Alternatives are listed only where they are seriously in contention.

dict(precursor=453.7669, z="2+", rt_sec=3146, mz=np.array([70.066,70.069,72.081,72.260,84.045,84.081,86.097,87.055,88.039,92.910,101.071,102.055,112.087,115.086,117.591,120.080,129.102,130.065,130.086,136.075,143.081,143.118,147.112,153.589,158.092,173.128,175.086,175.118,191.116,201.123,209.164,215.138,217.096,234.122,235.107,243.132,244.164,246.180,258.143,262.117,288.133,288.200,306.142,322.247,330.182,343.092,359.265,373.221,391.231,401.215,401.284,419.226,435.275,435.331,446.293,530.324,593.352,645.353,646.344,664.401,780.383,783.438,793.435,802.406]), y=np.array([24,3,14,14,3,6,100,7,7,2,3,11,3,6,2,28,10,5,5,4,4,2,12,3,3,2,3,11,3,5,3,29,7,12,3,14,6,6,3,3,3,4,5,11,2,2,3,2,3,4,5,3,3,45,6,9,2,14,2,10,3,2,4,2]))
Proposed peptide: LEAFSLVK [0.99]
Elemental formula: C43H71N9O12 | Error: -3.3 ppm | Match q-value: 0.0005 | Taxon: Nitrospira moscoviensis | Precursor neutral mass: 905.519 Da
Peak annotations:
m/z 86.097: imm L/I
m/z 215.138: a2
m/z 120.080: imm F
m/z 72.081: imm V
m/z 243.132: b2
m/z 147.112: y1
m/z 102.055: imm E
m/z 664.401: y6
m/z 129.102: y1-H2O
m/z 217.096: internal FS-H2O
m/z 246.180: y2
m/z 84.081: imm K-NH3
m/z 446.293: y4
m/z 201.123: internal SL
m/z 306.142: internal AFS
m/z 130.086: y1-NH3
m/z 793.435: y7
m/z 288.133: internal AFS-H2O
m/z 84.045: imm E-H2O
m/z 359.265: y3
m/z 419.226: internal AFSL
m/z 235.107: internal FS
m/z 173.128: internal SL-CO

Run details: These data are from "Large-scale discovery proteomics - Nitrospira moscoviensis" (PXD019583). Organism: Nitrospira moscoviensis. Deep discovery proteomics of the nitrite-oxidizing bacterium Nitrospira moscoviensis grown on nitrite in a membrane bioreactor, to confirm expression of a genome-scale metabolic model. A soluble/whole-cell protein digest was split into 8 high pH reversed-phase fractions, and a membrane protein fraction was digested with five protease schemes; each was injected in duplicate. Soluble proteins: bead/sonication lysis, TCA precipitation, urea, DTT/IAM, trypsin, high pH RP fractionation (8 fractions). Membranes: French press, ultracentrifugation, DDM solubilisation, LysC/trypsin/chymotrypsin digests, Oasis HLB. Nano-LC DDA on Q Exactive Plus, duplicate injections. Recorded for this sample: run type: fraction series; strain: M-1; genome: NZ_CP011801.1; material: cells; medium: NOB mineral salts medium with nitrite; setting: membrane bioreactor, steady state; extract: soluble protein fraction, high pH reversed-phase fractionated; fraction: high pH fraction 5. Digestion was done with trypsin.